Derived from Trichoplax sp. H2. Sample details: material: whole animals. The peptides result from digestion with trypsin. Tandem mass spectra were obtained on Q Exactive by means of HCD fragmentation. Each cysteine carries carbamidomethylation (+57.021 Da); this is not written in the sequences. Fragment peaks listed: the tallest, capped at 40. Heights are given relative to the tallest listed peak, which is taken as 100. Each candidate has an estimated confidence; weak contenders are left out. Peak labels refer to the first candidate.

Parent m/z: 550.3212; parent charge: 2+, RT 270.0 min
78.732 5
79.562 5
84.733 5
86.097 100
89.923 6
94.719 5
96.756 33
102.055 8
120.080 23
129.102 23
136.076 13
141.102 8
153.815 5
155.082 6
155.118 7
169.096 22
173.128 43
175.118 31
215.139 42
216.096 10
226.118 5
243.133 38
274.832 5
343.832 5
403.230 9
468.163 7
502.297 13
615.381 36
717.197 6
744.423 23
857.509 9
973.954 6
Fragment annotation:
175.118	y1
403.230	y3
502.297	y4
615.381	y5
744.423	y6
857.509	y7
243.133	b2
102.055	a1
215.139	a2
86.097	imm. L/I
Proposed peptide: ELIELVLDR
How sure: 99%
Calculated monoisotopic mass: 1098.6285 Da | Precursor error: -0.6 ppm | Intensity explained: 55% | Bond coverage: 6 of 8 | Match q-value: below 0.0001 | From protein: Tubulin alpha chain (TRIADDRAFT_54906, B3RTB7) | Residues: 112-120 | Measured neutral mass: 1098.628 Da | Order not fixed by the main ion series: E1-L2, L7-D8